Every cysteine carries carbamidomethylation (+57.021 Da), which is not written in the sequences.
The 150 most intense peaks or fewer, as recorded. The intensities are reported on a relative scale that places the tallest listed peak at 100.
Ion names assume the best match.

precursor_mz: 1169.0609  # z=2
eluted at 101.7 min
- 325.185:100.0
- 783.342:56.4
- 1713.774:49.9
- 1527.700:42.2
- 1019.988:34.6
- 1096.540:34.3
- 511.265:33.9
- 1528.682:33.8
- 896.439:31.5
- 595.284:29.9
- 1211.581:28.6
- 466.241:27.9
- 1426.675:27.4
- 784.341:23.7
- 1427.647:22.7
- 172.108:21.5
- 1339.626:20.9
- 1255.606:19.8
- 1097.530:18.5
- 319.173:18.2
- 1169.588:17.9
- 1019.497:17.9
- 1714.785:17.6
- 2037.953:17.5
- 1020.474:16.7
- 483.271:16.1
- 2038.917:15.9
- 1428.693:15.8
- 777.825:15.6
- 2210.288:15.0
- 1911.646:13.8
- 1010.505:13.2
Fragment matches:
319.173	y3
466.241	y4
595.284	y5
783.342	y7
896.439	y8
1096.540	y10
1211.581	y11
1339.626	y12
1426.675	y13
1527.700	y14
1713.774	y15
2037.953	y18
1019.497	y18++
325.185	int(PGK[+42.0106])
511.265	int(PGK[+42.0106]W)
784.341	y7 13C
1714.785	y15 13C
Shortlist:
* DAIPGK[+42.0106]WTSQDSLLGMEFSGR: 0.99
PTMs: acetylation on K6; Elemental formula: C102H157N27O34S; Calculated monoisotopic mass: 2336.1107 Da; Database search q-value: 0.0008; Protein match: Fatty acid synthase (FASN, P49327); Protein positions: 1586-1606; Measured neutral mass: 2336.107 Da

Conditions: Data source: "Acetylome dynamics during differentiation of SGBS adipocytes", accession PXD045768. Organism: Homo sapiens. Experimental condition: strain: SGBS; material: differentiating adipocytes (cells); treatment: adipogenic differentiation; extract: acetyl-lysine immunoaffinity enriched peptides. Digestion: trypsin. The mass spectrometer used for acquisition was Q Exactive HF.